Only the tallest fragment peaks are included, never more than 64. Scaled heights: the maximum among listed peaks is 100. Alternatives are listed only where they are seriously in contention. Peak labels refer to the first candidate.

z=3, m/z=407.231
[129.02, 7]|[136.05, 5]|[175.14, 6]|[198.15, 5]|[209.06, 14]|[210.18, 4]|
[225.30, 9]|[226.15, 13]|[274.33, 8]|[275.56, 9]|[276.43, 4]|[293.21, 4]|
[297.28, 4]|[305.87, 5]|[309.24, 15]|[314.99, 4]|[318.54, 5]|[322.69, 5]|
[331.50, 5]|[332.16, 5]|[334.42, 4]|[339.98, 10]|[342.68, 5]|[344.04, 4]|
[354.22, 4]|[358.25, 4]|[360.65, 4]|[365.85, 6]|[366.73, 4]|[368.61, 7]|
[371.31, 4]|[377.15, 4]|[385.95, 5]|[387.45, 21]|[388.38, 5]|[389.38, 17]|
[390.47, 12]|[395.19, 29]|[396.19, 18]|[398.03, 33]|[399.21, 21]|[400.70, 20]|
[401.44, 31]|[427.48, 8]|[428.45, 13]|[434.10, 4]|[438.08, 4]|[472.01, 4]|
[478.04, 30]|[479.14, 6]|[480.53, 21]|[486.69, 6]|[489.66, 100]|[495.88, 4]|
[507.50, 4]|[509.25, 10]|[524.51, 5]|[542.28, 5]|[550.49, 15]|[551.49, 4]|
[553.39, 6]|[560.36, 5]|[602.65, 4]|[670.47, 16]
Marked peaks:
y2 +VR: 274.33
y3 +I: 387.45
y4 +Y: 550.49
y5 2+ +K: 339.98
y8 2+ +PSD: 489.66
b6: 670.47
y8-H2O 2+: 480.53
b2-H2O: 225.30
parent-H2O 3+: 401.44
y4 iso1: 551.49
Top hit: NKPSDKYIVR (prob. 99%)
Monoisotopic mass: 1218.6721 Da
Backbone bonds with an ion: 5 of 9
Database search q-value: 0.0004
From protein: Large ribosomal subunit protein uL2 (rplB, A0A4V1GM18)
Residues: 263-272
Neutral mass: 1218.671 Da
Residues the ladder does not order: N1-K2, P3-D5, V9-R10

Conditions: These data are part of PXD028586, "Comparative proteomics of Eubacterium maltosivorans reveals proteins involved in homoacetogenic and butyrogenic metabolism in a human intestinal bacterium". Material from Eubacterium maltosivorans was analysed. Cells harvested at late exponential phase; in-stage-tip preparation with DTT reduction, acrylamide alkylation, on-tip trypsin digestion on C18 membranes; nanoLC-MS/MS on an LTQ-Orbitrap XL. Conditions of this sample: material: cells; time: late exponential phase. Proteins were proteolysed with trypsin. Fragmentation was carried out by CID. Fragment masses are of low resolution, good to about 0.5 m/z.